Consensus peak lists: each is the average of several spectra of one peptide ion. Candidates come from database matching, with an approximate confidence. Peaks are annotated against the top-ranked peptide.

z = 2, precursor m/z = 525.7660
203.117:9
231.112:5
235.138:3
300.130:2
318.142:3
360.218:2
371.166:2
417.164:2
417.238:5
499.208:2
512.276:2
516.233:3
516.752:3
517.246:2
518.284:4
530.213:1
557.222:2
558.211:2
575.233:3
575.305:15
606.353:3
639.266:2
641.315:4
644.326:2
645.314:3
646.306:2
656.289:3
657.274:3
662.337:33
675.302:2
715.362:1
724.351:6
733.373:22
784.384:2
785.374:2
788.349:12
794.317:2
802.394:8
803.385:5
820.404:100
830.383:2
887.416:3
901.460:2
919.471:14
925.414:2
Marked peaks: 360.218 (y3 +NVK) | 417.238 (y4 +G) | 518.284 (y5 +T) | 575.305 (y6 +G) | 662.337 (y7 +S) | 733.373 (y8 +A) | 820.404 (y9 +S) | 919.471 (y10 +V) | 231.112 (b2 +MV) | 318.142 (b3 +S) | 644.326 (y7-H2O) | 645.314 (y7-NH3) | 715.362 (y8-H2O) | 802.394 (y9-H2O) | 901.460 (y10-H2O) | 300.130 (b3-H2O) | 371.166 (b4-H2O) | 203.117 (a2) | 516.752 (precursor-H2O^2) | 517.246 (precursor-NH3^2) | 646.306 (y7-NH3+i) | 803.385 (y9-H2O+i)
Sequence: MVSASGTGNVK, probability 99%
Elemental formula: C42H75N13O16S | Monoisotopic mass: 1049.5175 Da | Explained intensity: 79% | Bond coverage: 8 of 10 | Order not shown by the fragments: N9-K11

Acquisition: Sample species: Zea mays. Fragment ions were generated by CID.